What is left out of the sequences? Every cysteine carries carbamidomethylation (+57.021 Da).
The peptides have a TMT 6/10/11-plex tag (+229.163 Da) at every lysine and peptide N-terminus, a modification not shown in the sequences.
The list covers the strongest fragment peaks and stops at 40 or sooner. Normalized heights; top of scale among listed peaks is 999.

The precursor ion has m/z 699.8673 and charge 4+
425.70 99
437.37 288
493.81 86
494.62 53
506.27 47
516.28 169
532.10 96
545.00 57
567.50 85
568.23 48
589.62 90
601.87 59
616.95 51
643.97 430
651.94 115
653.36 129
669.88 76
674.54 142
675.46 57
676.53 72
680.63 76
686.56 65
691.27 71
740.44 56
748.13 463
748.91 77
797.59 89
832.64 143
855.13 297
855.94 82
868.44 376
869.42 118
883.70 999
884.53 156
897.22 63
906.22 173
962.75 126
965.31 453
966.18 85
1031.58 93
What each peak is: {"y5^2": 437.37, "y6^2": 493.81, "y7^2": 567.50, "y8^2": 616.95, "y9^2": 674.54, "y10^2": 748.13, "y11^2": 797.59, "y11^3": 532.10, "y12^2": 855.13, "y13^2": 883.70, "y13^3": 589.62, "y14^2": 965.31, "y14^3": 643.97, "y15^3": 686.56, "b2": 506.27, "b3": 653.36, "b4": 740.44, "b5": 868.44, "b6": 1031.58, "b9^2": 651.94, "b12^2": 832.64, "b13^2": 906.22, "b14^2": 962.75, "b5 iso1": 869.42}
Proposed peptide: EFFSQYGDVM[Oxidation]DVFIPKPFR
Assignment confidence: firm, 99%
Runners-up: n/a
Elemental formula: C127[13C]8H196N26[15N]2O34S; Calculated mass: 2795.4399 Da; Precursor error: +0.1 ppm; Intensity explained: 79%; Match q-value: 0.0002; Order not shown by the fragments: E1-F2, P15-R19

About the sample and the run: The origin of the sample is Homo sapiens. Conditions of this sample: fraction: 2. Digestion of the proteins employed trypsin. Fragmentation by CID; spectra measured on Orbitrap Fusion Lumos. Fragment m/z values are accurate only to about 0.5.